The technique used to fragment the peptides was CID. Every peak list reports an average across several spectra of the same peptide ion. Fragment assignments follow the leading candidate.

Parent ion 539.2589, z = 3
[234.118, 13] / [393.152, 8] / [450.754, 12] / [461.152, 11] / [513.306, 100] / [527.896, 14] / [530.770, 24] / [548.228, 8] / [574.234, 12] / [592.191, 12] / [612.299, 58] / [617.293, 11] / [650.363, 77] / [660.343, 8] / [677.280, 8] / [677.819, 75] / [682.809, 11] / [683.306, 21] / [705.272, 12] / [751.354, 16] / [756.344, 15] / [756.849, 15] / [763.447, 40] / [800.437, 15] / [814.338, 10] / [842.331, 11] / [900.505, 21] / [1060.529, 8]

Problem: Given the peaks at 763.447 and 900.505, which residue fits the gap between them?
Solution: With a residue mass of 137.059, histidine (H) matches the gap of 137.058.

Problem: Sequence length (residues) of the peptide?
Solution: 12 residues.

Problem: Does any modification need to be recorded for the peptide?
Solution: Yes. Modification entry: carbamidomethylation on C5.

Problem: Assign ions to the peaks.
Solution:
513.306	y4
650.363	y5
763.447	y6
900.505	y7
450.754	y7(2+)
1060.529	y8
530.770	y8(2+)
612.299	y9(2+)
677.819	y10(2+)
751.354	y11(2+)
393.152	b3
234.118	a2
461.152	YC(+57.02)H internal
548.228	C(+57.02)HLH internal
574.234	YC(+57.02)HL internal
592.191	MYC(+57.02)H internal

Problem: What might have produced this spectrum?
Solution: NFMYC(+57.02)HLHPQIR, probability 0.99

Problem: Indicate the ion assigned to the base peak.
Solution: m/z 513.306 is y4: the last 4 residues (PQIR), charge 1+.

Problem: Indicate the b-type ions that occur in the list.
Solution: b3.